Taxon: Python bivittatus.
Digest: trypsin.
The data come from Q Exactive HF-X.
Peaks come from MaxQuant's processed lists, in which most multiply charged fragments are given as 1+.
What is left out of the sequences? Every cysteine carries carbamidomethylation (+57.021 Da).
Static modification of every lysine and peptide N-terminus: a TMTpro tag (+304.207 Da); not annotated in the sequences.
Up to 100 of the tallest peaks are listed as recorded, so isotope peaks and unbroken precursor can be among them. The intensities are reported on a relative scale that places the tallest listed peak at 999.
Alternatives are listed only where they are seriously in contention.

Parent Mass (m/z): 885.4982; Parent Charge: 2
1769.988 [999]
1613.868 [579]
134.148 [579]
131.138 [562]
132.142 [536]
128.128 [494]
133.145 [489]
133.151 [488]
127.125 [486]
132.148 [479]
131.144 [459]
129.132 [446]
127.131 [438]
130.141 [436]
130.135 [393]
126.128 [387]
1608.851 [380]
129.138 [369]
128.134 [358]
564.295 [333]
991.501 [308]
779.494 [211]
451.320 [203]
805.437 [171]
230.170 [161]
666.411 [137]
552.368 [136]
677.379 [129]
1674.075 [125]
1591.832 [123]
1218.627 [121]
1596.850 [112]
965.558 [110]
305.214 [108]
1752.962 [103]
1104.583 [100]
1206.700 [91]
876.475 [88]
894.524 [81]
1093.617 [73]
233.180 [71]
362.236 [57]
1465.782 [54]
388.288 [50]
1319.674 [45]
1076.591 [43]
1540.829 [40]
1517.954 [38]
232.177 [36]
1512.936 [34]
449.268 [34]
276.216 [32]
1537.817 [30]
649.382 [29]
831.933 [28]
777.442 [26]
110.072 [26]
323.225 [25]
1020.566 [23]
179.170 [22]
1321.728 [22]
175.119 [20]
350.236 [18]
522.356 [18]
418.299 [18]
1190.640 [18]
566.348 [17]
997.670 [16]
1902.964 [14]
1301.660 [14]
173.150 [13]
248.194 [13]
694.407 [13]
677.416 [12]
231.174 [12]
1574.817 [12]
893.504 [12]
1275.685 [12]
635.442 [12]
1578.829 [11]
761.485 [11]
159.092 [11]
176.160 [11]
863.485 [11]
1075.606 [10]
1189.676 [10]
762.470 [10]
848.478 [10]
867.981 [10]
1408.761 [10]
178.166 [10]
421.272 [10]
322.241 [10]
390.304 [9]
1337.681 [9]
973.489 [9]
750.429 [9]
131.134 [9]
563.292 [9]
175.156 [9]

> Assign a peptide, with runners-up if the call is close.
GSDIQADLNTK - 99%

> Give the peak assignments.
* 126.128 = reporter ion
* 127.125 = reporter ion
* 127.131 = reporter ion
* 128.128 = reporter ion
* 128.134 = reporter ion
* 129.132 = reporter ion
* 129.138 = reporter ion
* 130.135 = reporter ion
* 130.141 = reporter ion
* 131.134 = reporter ion
* 131.138 = reporter ion
* 131.144 = reporter ion
* 132.142 = reporter ion
* 132.148 = reporter ion
* 133.145 = reporter ion
* 133.151 = reporter ion
* 134.148 = reporter ion
* 305.214 = cleaved tag
* 362.236 = b1
* 421.272 = a2
* 449.268 = b2
* 451.320 = y1
* 552.368 = y2
* 564.295 = b3
* 649.382 = y3-NH3
* 666.411 = y3
* 677.379 = b4
* 761.485 = y4-H2O
* 762.470 = y4-NH3
* 777.442 = a5
* 779.494 = y4
* 805.437 = b5
* 848.478 = a6
* 876.475 = b6
* 894.524 = y5
* 965.558 = y6
* 973.489 = b7-H2O
* 991.501 = b7
* 1075.606 = y7-H2O
* 1076.591 = y7-NH3
* 1093.617 = y7
* 1104.583 = b8
* 1189.676 = y8-NH3
* 1190.640 = a9
* 1206.700 = y8
* 1218.627 = b9
* 1301.660 = b10-H2O
* 1319.674 = b10
* 1321.728 = y9
* 1408.761 = y10
* 1769.988 = p

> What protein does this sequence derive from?
Lysosome-associated membrane glycoprotein 1 (LAMP1, A0A9F2NAD8), residues 136 to 146.

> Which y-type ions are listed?
y1, y2, y3, y4, y5, y6, y7, y8, y9 and y10.